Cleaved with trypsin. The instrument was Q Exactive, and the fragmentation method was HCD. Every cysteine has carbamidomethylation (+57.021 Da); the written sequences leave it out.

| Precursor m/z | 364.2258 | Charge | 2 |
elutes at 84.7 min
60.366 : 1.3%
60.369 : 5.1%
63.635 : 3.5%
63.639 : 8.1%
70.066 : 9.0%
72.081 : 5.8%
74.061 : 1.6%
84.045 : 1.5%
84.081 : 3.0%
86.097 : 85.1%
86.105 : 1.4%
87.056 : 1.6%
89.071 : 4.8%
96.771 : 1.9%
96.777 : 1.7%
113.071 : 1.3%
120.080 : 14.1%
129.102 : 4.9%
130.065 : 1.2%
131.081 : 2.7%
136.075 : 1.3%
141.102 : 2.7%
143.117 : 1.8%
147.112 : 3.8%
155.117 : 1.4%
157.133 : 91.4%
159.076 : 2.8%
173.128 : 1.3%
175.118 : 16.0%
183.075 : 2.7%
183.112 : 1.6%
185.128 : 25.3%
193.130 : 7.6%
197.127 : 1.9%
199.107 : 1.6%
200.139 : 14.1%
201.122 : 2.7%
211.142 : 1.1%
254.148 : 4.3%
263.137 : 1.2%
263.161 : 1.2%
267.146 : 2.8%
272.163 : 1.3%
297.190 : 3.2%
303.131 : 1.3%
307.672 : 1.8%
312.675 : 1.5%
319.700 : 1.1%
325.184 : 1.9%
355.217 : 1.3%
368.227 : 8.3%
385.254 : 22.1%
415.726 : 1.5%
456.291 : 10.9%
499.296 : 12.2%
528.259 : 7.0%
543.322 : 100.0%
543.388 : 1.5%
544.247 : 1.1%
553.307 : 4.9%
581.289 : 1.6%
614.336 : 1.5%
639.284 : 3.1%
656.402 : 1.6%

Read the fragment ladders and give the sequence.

A neutral mass of 726.437 Da follows from the precursor at m/z 364.2258 with charge 2+.

y ladder as read from the C-terminus, with water plus a proton (19.018) as the base:
y1 175.118: +156.100 = R
y3 385.254: +210.136 = maybe L/I + P; order not shown
y4 456.291: +71.037 = A
y5 543.322: +87.031 = S
y6 656.402: +113.080 = L/I
Going from the last y ion to the whole peptide (MH+): 71.04 = A

We read the b series from the N-terminus, starting from a proton (1.007):
b2 185.128: +184.121 = maybe A + L/I; order not shown
b3 272.163: +87.035 = S

Sequence with mass gaps: ALSA<gap 210.136>R. Read L as L or I.

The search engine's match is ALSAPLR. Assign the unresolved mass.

Gap 210.136 -> PL (210.137)
Calculated mass 726.439 Da; observed 726.437 Da.

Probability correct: 99%
Ion assignments: imm. P (70.066), imm. L/I (86.097), internal SA-CO (131.081), a2 (157.133), internal SA (159.076), internal LS-CO (173.128), y1 (175.118), internal LS-H2O (183.112), b2 (185.128), internal LS (201.122), internal PL (211.142), b3-H2O (254.148), y5-H2O^2 (263.161), b3 (272.163), y6-H2O^2 (319.700), b4-H2O (325.184), precursor-H2O^2 (355.217), y3-NH3 (368.227), y3 (385.254), y4 (456.291), y5 (543.322), y6 (656.402)